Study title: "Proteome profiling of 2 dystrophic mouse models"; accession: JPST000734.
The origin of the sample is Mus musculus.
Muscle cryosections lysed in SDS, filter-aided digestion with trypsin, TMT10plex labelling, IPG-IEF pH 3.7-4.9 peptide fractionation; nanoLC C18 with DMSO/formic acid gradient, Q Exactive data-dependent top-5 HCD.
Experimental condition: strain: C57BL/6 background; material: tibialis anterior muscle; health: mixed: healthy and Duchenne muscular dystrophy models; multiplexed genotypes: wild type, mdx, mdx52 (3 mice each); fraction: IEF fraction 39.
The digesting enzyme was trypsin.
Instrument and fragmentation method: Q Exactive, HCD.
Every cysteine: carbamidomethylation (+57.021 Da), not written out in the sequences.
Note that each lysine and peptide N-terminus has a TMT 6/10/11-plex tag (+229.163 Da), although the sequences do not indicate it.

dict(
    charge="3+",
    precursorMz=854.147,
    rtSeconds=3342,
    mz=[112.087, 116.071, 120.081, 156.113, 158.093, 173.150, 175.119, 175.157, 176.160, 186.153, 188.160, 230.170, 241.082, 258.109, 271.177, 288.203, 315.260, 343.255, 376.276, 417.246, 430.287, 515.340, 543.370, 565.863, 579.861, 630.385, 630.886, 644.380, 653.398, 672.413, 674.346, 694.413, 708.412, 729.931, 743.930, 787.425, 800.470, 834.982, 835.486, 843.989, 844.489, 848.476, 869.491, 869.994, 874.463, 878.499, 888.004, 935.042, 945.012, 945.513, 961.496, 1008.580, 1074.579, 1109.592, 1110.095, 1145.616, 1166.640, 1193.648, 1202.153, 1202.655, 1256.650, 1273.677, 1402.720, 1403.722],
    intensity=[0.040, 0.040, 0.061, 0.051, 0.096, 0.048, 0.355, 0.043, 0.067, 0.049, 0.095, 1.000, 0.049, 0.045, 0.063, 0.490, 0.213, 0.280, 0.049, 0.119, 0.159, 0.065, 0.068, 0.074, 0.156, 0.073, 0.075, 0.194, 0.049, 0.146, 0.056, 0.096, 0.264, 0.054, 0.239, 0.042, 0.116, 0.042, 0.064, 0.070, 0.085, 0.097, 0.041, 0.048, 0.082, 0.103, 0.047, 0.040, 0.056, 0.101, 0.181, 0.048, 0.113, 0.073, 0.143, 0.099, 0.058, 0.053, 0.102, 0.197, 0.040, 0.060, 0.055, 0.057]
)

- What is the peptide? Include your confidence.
  ISLEKEEQALSSLQEELR
Match confidence: 0.99

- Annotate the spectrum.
  112.09 [imm R-NH3] | 158.09 [y1-NH3] | 175.12 [y1] | 230.17 [cleaved tag] | 258.11 [EQ internal] | 271.18 [y2-NH3] | 288.20 [y2] | 315.26 [a1] | 343.26 [b1] | 417.25 [y3] | 430.29 [b2] | 515.34 [b5(2+)] | 543.37 [b3] | 579.86 [b6(2+)] | 644.38 [b7(2+)] | 672.41 [b4] | 674.35 [y5] | 708.41 [b8(2+)] | 743.93 [b9(2+)] | 787.43 [y6] | 800.47 [b10(2+)] | 834.98 [b11-H2O(2+)] | 835.49 [b11-H2O(2+)+i] | 843.99 [b11(2+)] | 844.49 [b11(2+)+i] | 848.48 [precursor-NH3(3+)] | 874.46 [y7] | 878.50 [b12-H2O(2+)] | 935.04 [b13-H2O(2+)] | 945.01 [y14(2+)] | 945.51 [y14(2+)+i] | 961.50 [y8] | 1074.58 [y9] | 1109.59 [y17(2+)] | 1110.10 [y17(2+)+i] | 1145.62 [y10] | 1256.65 [y11-NH3] | 1273.68 [y11] | 1402.72 [y12] | 1403.72 [y12+i]

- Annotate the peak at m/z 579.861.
  Assignment for m/z 579.861: b6(2+), i.e. the first 6 residues (ISLEKE), charge 2+.

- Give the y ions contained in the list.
  y1, y2, y3, y5, y6, y7, y8, y9, y10, y11, y12, y14 and y17.

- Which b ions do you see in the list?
  b1, b2, b3, b4, b5, b6, b7, b8, b9, b10 and b11.